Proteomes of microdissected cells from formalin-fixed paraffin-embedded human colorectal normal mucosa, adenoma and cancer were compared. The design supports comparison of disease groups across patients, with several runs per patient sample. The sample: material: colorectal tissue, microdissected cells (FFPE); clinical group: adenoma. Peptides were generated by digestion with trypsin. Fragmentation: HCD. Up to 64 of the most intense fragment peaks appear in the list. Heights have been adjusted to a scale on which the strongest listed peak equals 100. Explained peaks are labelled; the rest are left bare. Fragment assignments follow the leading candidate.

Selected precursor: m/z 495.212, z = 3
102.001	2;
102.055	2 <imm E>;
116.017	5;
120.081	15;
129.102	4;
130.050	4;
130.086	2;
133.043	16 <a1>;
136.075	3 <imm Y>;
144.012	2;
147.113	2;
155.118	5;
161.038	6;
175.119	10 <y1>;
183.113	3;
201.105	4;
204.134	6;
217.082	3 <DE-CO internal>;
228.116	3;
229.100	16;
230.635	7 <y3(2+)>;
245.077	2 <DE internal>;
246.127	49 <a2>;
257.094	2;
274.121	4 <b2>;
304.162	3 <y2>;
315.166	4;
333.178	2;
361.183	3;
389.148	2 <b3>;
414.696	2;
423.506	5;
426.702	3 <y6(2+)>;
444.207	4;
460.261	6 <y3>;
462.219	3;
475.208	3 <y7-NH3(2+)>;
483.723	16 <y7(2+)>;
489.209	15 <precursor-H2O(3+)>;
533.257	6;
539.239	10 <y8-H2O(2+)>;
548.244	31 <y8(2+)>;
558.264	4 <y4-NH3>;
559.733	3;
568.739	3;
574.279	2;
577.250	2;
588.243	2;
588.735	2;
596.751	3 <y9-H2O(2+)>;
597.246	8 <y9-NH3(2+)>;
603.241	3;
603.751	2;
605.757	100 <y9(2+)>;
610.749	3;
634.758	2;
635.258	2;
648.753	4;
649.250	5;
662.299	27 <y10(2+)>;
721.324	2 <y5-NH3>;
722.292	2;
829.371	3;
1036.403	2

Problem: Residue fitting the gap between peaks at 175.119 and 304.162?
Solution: The spacing of 129.043 matches glutamate (E), whose residue mass is 129.043.

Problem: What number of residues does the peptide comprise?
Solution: It has 11 residues.

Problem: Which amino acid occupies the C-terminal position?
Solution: Arginine, written R.

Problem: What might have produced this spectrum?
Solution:
  C(+57.02)LDENNYDRER (almost certain, 99%)

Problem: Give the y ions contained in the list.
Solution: y1, y2, y3, y6, y7, y8, y9 and y10.

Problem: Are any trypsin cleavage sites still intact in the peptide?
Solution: The peptide has 1, after R9.